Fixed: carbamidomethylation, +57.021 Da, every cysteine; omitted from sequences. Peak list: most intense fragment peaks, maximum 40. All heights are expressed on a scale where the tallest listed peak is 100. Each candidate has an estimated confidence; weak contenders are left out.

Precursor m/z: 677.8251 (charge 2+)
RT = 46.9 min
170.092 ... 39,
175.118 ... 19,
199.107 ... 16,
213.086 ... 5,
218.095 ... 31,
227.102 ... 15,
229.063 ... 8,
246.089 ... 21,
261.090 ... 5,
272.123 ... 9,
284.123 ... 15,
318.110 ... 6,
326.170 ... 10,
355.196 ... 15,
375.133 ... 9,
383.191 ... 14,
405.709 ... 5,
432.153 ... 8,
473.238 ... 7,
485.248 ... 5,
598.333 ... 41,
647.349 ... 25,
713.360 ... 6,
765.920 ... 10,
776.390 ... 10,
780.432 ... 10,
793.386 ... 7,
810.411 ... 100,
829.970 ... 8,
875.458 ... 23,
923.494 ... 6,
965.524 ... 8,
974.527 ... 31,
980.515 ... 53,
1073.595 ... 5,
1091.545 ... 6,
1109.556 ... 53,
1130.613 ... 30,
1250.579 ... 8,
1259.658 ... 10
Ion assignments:
y1	175.118
y3	485.248
y4	598.333
y5	713.360
y6	810.411
y6++	405.709
y7	923.494
y8	980.515
y9	1109.556
b2	246.089
b3	375.133
b4	432.153
y6-NH3	793.386
y9-H2O	1091.545
b2-NH3	229.063
a2	218.095
PD internal	213.086
ME internal	261.090
MEG internal	318.110
LPD internal	326.170
GLPD internal	383.191
PDLF internal	473.238
Leading candidate: NMEGLPDLFYR
Estimated confidence: 0.99
Other candidates: none found
Chemical formula: C61H91N15O18S
Theoretical neutral mass: 1353.6387 Da
Mass error: -2.3 ppm
Matched intensity: 60%
Taxon: Flavobacterium johnsoniae
Measured neutral mass: 1353.636 Da
Residues whose order the peaks leave open: N1-M2, F9-Y10

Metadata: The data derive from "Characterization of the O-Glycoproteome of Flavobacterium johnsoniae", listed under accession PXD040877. Source organism: Flavobacterium johnsoniae UW101. Conditions of this sample: strain: UW101; extract: SDS-PAGE gel bands, trypsin digest. The proteins had been digested by trypsin. The instrument used was Orbitrap Fusion Lumos.